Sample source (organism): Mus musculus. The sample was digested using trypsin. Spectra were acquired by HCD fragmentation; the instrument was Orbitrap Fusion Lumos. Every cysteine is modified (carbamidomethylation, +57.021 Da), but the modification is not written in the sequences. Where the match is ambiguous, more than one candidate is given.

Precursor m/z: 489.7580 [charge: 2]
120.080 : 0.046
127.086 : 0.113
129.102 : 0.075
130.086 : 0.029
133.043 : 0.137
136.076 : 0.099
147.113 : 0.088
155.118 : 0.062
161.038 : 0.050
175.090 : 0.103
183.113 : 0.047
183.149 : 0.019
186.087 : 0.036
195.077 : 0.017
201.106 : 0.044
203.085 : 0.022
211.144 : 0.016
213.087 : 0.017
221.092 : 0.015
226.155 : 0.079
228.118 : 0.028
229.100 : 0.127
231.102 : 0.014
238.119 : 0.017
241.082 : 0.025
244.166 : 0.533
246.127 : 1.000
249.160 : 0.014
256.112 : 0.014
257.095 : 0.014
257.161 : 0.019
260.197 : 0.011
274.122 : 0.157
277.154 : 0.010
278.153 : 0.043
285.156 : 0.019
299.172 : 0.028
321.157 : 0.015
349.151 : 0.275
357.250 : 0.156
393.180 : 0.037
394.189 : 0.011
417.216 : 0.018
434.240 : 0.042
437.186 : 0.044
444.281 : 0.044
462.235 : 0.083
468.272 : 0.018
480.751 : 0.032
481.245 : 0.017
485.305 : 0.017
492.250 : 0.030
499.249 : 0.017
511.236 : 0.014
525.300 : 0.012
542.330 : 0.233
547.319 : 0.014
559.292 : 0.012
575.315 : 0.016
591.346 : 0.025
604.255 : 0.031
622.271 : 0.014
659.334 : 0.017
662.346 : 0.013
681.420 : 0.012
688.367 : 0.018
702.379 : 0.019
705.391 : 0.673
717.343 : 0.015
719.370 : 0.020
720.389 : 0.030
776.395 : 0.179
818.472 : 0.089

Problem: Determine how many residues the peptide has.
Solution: A total of 8 residues.

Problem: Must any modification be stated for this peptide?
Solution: Negative.

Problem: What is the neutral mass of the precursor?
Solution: From (m/z − 1.00728) × 2 we get 977.501 Da.

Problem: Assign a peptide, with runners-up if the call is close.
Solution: CLVQSFPK
Match confidence: 0.85
Also possible: nothing close

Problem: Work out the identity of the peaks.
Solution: {"imm F": 120.080, "y1-H2O": 129.102, "y1-NH3": 130.086, "a1": 133.043, "y1": 147.113, "y2-H2O": 226.155, "y2": 244.166, "a2": 246.127, "b2-H2O": 256.112, "b2": 274.122, "internal-VQSF": 462.235, "prec-H2O(2+)": 480.751, "prec-NH3(2+)": 481.245, "y6-NH3": 688.367, "y6": 705.391, "b6-H2O": 717.343, "y7": 818.472}

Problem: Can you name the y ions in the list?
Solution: y1, y2, y6 and y7.

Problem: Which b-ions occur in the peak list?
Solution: b2.

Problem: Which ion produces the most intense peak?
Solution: The signal at m/z 246.127 is annotated a2: the first 2 residues (CL), charge 1+, minus CO.